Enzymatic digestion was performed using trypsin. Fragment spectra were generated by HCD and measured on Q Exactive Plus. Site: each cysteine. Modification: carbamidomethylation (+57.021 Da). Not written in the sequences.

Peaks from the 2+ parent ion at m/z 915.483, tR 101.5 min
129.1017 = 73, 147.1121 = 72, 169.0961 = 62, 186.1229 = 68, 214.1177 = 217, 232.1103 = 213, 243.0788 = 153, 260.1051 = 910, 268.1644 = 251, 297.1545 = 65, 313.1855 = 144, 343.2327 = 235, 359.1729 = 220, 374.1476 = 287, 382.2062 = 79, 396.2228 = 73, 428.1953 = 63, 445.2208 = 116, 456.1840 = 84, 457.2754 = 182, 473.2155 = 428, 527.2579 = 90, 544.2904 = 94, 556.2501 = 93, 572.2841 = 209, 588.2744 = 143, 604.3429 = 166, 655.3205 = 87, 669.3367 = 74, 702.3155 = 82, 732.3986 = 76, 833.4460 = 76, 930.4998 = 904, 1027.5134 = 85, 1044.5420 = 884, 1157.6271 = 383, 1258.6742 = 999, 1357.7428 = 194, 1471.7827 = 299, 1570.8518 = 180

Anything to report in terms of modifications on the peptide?
No reportable modification.

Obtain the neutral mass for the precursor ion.
Take the m/z, subtract 1.00728, multiply what remains by 2, and you get 1828.951 Da.

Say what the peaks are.
y1 (147.1121), y3 (343.2327), y4 (457.2754), y5 (604.3429), y6 (732.3986), y7 (833.4460), y8 (930.4998), y9 (1044.5420), y10 (1157.6271), y11 (1258.6742), y12 (1357.7428), y13 (1471.7827), y14 (1570.8518), b2 (260.1051), b3 (359.1729), b4 (473.2155), b5 (572.2841), y1-18 (129.1017), y9-17 (1027.5134), b4-17 (456.1840), b6-18 (655.3205), a2 (232.1103), a4 (445.2208), a5 (544.2904), int. VN-28 (186.1229), int. VN (214.1177), int. VNV (313.1855), int. CVN (374.1476), int. PTQFN (588.2744)

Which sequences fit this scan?
VCVNVTINPTQFNPVK
Certainty: high

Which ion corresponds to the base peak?
The peak at m/z 1258.6742 comes from y11, that is, the last 11 residues (TINPTQFNPVK), charge 1+.